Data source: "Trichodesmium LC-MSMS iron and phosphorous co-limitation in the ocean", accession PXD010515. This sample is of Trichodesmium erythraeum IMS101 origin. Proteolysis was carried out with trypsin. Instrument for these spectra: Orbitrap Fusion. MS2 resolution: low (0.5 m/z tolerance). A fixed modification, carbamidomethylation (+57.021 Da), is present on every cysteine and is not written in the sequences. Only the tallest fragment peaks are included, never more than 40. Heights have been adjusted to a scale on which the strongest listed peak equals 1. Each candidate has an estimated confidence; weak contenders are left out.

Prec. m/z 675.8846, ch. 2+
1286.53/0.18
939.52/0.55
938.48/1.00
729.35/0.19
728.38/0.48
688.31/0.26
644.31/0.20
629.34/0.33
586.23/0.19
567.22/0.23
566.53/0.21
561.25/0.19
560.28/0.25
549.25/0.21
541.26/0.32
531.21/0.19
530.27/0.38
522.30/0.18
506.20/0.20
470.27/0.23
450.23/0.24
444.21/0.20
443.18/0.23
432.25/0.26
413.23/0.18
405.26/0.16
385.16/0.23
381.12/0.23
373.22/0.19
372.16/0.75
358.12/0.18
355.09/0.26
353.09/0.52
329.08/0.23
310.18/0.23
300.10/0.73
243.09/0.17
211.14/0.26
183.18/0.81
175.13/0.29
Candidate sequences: {"SDPLPLVVSAPQK": 0.99}
Molecular formula: C61H103N15O19 | Theoretical neutral mass: 1349.7555 Da | Cleavages seen: 7 of 12 | Protein: Nephrocystin 3-like N-terminal domain-containing protein (Tery_3205, Q10ZJ9) | Protein positions: 394-406 | Protein's organism: Trichodesmium erythraeum | Measured neutral mass: 1349.755 Da
Annotated peaks:
1286.53/0.18 "?"
939.52/0.55 "y9+ isotope"
938.48/1.00 "y9+"
729.35/0.19 "y7+ isotope"
728.38/0.48 "y7+"
688.31/0.26 "?"
644.31/0.20 "?"
629.34/0.33 "y6+"
586.23/0.19 "?"
567.22/0.23 "?"
566.53/0.21 "?"
561.25/0.19 "?"
560.28/0.25 "?"
549.25/0.21 "?"
541.26/0.32 "?"
531.21/0.19 "?"
530.27/0.38 "y5+"
522.30/0.18 "?"
506.20/0.20 "?"
470.27/0.23 "y9++"
450.23/0.24 "?"
444.21/0.20 "?"
443.18/0.23 "y4+"
432.25/0.26 "?"
413.23/0.18 "b4+"
405.26/0.16 "?"
385.16/0.23 "a4+"
381.12/0.23 "?"
373.22/0.19 "y3+ isotope"
372.16/0.75 "y3+"
358.12/0.18 "?"
355.09/0.26 "y3-NH3+"
353.09/0.52 "?"
329.08/0.23 "?"
310.18/0.23 "?"
300.10/0.73 "b3+"
243.09/0.17 "?"
211.14/0.26 "?"
183.18/0.81 "?"
175.13/0.29 "a2+"